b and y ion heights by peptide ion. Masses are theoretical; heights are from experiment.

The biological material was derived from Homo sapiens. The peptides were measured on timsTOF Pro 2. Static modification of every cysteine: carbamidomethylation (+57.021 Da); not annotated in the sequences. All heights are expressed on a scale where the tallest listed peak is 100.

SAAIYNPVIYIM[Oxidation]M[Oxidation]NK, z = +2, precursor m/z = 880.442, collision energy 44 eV
230.114 100 b3
343.198 74 b4
408.191 45 y3
506.261 50 b5
555.227 47 y4
620.304 41 b6
668.311 43 y5
816.425 83 b8
831.374 75 y6
929.509 58 b9
944.458 75 y7
1043.526 21 y8
1092.572 34 b10
1140.579 88 y9
1205.656 60 b11
1254.622 30 y10
1417.685 35 y11

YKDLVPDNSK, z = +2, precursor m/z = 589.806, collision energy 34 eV
292.166 27 b2
348.188 41 y3
407.193 49 b3
463.215 33 y4
520.277 39 b4
560.267 100 y5
619.345 56 b5
659.336 68 y6
772.420 22 y7
831.425 42 b7
887.447 81 y8
945.468 16 b8
1015.542 12 y9

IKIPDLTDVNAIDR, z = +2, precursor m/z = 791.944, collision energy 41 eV
242.186 70 b2
290.146 69 y2
355.270 99 b3
567.350 48 b5
588.310 9 y5
680.434 56 b6
687.378 55 y6
802.405 100 y7
896.509 55 b8
903.453 47 y8
1016.537 31 y9
1131.564 63 y10
1180.657 42 b11
1228.617 61 y11
1341.701 10 y12

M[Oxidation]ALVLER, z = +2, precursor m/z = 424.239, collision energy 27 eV
304.162 33 y2
332.164 27 b3
417.246 16 y3
516.314 100 y4
629.398 51 y5
700.435 40 y6

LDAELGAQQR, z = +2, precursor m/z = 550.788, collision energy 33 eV
229.118 43 b2
300.155 32 b3
303.178 42 y2
429.198 23 b4
431.236 50 y3
502.273 18 y4
542.282 35 b5
559.295 92 y5
670.341 27 b7
672.379 83 y6
801.421 50 y7
872.458 69 y8
987.485 100 y9

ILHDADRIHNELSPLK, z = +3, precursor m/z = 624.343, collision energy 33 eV
357.250 73 y3
364.234 58 b3
550.298 99 b5
657.831 82 b11++
696.883 79 y12++
714.373 90 b12++
754.397 100 y13++
757.889 59 b13++
800.451 42 y7
822.926 45 y14++
937.510 29 y8

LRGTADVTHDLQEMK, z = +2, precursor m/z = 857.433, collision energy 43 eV
270.192 32 b2
278.153 40 y2
535.254 63 y4
614.326 100 b6
648.339 66 y5
713.394 17 b7
763.365 44 y6
814.442 46 b8
951.501 43 b9
1001.472 43 y8
1066.528 45 b10
1100.541 34 y9
1215.567 13 y10
1436.713 36 b13
1444.674 22 y13
1567.753 24 b14

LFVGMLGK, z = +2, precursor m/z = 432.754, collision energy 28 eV
317.218 100 y3
448.259 73 y4
505.280 53 y5
604.349 68 y6
718.396 21 b7
751.417 73 y7

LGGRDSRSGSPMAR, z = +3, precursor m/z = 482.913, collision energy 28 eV
246.156 40 y2
250.135 51 b5++
353.171 76 y7++
384.235 34 b4
474.249 67 y4
499.262 50 b5
586.294 40 b6
610.302 13 y11++
638.812 13 y12++
705.335 42 y7
742.395 55 b7
829.427 53 b8
948.468 100 y9

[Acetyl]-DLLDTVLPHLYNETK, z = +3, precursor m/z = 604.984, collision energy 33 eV
452.730 100 y7++
491.246 23 y4
501.256 94 y8++
654.309 45 y5
657.856 87 y11++
715.370 88 y12++
771.912 95 y13++
1001.505 72 y8

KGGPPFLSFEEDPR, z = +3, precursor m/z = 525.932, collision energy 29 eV
272.172 82 y2
340.198 37 b4
396.680 53 y6++
437.251 59 b5
516.241 52 y4
584.319 69 b6
645.284 47 y5
697.403 100 b7
784.435 59 b8
792.352 78 y6
879.384 60 y7
931.504 47 b9
992.468 32 y8
1060.546 28 b10

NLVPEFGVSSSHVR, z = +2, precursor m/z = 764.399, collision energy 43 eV
327.203 94 b3
585.310 13 y5
672.342 87 y6
828.432 71 y8
975.501 35 y9
1030.520 41 b10
1104.543 23 y10
1201.596 100 y11
1300.664 10 y12
1353.680 52 b13

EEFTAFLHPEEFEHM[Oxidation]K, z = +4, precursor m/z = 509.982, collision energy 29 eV
259.092 46 b2
294.148 100 y2
431.207 23 y3
531.732 31 y8++
560.250 56 y4
600.261 60 y9++
656.803 28 y10++
707.318 41 y5
730.337 48 y11++
765.856 96 y12++
816.380 94 y13++
836.361 46 y6
954.435 22 y15++
965.403 22 y7
1062.456 38 y8
1072.510 37 b9
1199.515 29 y9
1201.552 30 b10